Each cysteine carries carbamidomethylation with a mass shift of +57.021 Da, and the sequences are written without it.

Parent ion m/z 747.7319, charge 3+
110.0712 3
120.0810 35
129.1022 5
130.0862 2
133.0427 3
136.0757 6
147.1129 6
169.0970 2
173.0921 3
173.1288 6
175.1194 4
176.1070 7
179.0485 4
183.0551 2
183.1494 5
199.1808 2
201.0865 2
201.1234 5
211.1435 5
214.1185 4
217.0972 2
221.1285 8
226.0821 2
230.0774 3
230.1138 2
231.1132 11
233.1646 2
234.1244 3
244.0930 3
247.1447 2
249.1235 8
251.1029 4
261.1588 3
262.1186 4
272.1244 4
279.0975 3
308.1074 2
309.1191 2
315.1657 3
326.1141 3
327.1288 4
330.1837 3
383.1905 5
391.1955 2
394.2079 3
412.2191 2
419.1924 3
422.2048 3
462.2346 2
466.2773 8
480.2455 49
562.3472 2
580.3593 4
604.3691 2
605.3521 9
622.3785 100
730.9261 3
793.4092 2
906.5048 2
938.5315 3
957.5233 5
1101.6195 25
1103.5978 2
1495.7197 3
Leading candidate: FTVNFGDVFIPPGLDPPRPR
Confidence in the match: 0.90
PTMs: none; Chemical formula: C106H157N27O27; Calculated mass: 2240.1742 Da; Mass error: -0.2 ppm; Bonds covered: 6 of 19; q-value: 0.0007; Species: Spodoptera frugiperda; Neutral mass: 2240.174 Da
Fragment annotation:
110.0712 3 ?
120.0810 35 immonium F
129.1022 5 ?
130.0862 2 ?
133.0427 3 ?
136.0757 6 ?
147.1129 6 ?
169.0970 2 ?
173.0921 3 ?
173.1288 6 internal TV-CO
175.1194 4 y1
176.1070 7 ?
179.0485 4 ?
183.0551 2 ?
183.1494 5 internal IP-CO
199.1808 2 ?
201.0865 2 ?
201.1234 5 internal TV
211.1435 5 internal IP
214.1185 4 internal VN
217.0972 2 ?
221.1285 8 a2
226.0821 2 ?
230.0774 3 ?
230.1138 2 ?
231.1132 11 b2-H2O
233.1646 2 internal FI-CO
234.1244 3 internal NF-CO
244.0930 3 ?
247.1447 2 internal VF
249.1235 8 b2
251.1029 4 ?
261.1588 3 internal FI
262.1186 4 internal NF
272.1244 4 internal GDV
279.0975 3 ?
308.1074 2 ?
309.1191 2 ?
315.1657 3 internal TVN
326.1141 3 ?
327.1288 4 ?
330.1837 3 b3-H2O
383.1905 5 internal PGLD
391.1955 2 ?
394.2079 3 ?
412.2191 2 ?
419.1924 3 internal FGDV
422.2048 3 ?
462.2346 2 b4
466.2773 8 ?
480.2455 49 internal PPGLD
562.3472 2 ?
580.3593 4 ?
604.3691 2 ?
605.3521 9 y5-NH3
622.3785 100 y5
730.9261 3 y13^2
793.4092 2 ?
906.5048 2 ?
938.5315 3 ?
957.5233 5 ?
1101.6195 25 y10
1103.5978 2 ?
1495.7197 3 ?

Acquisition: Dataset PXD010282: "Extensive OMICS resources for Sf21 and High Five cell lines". The study covers Spodoptera frugiperda and Trichoplusia ni. Proteins were subjected to digestion with trypsin. Where isotope peaks gave a fragment's charge, it was converted to its singly charged m/z.